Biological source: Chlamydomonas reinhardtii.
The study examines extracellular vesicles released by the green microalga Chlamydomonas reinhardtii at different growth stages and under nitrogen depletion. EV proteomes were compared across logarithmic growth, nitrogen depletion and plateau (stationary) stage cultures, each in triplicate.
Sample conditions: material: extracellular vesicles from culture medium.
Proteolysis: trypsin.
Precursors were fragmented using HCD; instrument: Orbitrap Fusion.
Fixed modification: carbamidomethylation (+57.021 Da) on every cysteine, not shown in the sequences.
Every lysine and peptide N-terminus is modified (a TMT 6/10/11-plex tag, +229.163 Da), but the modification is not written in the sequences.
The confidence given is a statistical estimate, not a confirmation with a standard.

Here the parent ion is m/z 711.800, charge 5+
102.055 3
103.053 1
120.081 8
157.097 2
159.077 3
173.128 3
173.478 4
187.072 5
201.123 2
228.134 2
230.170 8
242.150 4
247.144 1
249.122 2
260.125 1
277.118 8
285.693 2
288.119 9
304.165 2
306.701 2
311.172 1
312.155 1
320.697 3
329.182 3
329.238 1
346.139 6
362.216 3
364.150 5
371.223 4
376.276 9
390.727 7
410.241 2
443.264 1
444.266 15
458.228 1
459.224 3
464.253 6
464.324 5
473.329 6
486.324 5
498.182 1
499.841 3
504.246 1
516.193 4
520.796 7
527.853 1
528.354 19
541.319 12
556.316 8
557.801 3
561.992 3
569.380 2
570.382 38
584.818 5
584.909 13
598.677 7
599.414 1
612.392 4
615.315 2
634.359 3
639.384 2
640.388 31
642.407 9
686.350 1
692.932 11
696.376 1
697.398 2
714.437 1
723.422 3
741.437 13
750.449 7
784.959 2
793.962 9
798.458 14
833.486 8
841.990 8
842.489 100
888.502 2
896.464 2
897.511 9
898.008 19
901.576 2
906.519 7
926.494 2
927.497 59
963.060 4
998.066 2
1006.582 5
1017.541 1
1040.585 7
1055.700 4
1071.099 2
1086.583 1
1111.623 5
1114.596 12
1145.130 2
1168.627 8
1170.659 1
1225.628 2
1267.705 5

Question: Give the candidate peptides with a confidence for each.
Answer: VDPVTGEIAGVFESIQPSDTDLGAKPPK
Confidence: 99%

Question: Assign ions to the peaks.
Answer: {"842.489": "y(12)^2", "927.497": "b(7)", "570.382": "y(3)", "640.388": "b(4)", "528.354": "y(6)^2", "898.008": "y(13)-NH3^2", "444.266": "b(2)", "798.458": "b(6)", "741.437": "b(5)", "541.319": "b(3)", "692.932": "y(9)^2", "793.962": "y(11)^2", "288.119": "int(TGE)", "376.276": "y(1)", "642.407": "y(8)^2", "897.511": "y(13)-H2O^2", "277.118": "int(FE)", "833.486": "y(12)-H2O^2", "230.170": "intact tag", "120.081": "immonium F", "906.519": "y(13)^2", "750.449": "y(10)^2", "1040.585": "b(8)", "473.329": "y(2)", "346.139": "int(FES-H2O)", "1267.705": "b(11)", "1111.623": "b(9)", "486.324": "int(GAK)", "1006.582": "y(15)^2", "187.072": "int(GE)", "464.324": "y(4)^2", "364.150": "int(FES)", "516.193": "int(PSDTD)", "612.392": "a(4)", "963.060": "y(14)^2", "1055.700": "y(6)", "242.150": "int(IQ)", "723.422": "b(5)-H2O", "499.841": "y(5)^2", "561.992": "y(12)^3", "102.055": "immonium E", "173.128": "int(VT-CO)", "159.077": "int(TG)", "329.182": "int(SIQ)", "285.693": "y(3)^2", "304.165": "int(GVF)", "249.122": "int(FE-CO)", "201.123": "int(VT)", "228.134": "int(AGV)", "1071.099": "y(16)^2", "784.959": "y(11)-H2O^2", "157.097": "int(GV)", "998.066": "y(15)-NH3^2", "312.155": "int(DPV)", "329.238": "b(1)", "311.172": "int(SIQ-H2O)", "247.144": "int(VF)", "458.228": "int(ESIQ)"}